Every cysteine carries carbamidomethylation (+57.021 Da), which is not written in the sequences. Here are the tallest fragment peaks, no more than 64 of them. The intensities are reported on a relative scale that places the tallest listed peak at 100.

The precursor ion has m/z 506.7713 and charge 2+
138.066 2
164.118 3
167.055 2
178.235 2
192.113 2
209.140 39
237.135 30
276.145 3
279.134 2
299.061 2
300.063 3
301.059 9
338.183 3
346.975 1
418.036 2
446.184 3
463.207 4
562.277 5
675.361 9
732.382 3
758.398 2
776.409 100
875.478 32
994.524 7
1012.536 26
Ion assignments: 463.21 [y(4)], 562.28 [y(5) +V], 675.36 [y(6) +L], 776.41 [y(7) +T], 875.48 [y(8) +V], 237.14 [b(2) +HV], 338.18 [b(3) +T], 446.18 [y(4)-NH3], 758.40 [y(7)-H2O], 209.14 [a(2)], 1012.54 [prec]
Candidate peptides:
1. HVTLVCAGR (99%)
Chemical formula: C42H73N15O12S
Precursor error: -0.3 ppm
Share of listed intensity explained: 85%
Bonds covered: 5 of 8
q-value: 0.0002
Protein: Pyruvate dehydrogenase E1 component subunit beta (LOC113496524, A0A7E5VTA1)
Precursor neutral mass: 1011.528 Da

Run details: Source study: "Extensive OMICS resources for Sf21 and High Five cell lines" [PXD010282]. Organisms in this study: Spodoptera frugiperda and Trichoplusia ni. Experimental condition: strain: High Five; material: cells; extract: tryptic peptides, high pH reversed-phase prefractionated; method: MaxQuant Andromeda peak list, HCD FTMS. Peptides were produced with trypsin as the protease. The peak lists were processed by MaxQuant, which moves fragments of known charge to their 1+ m/z.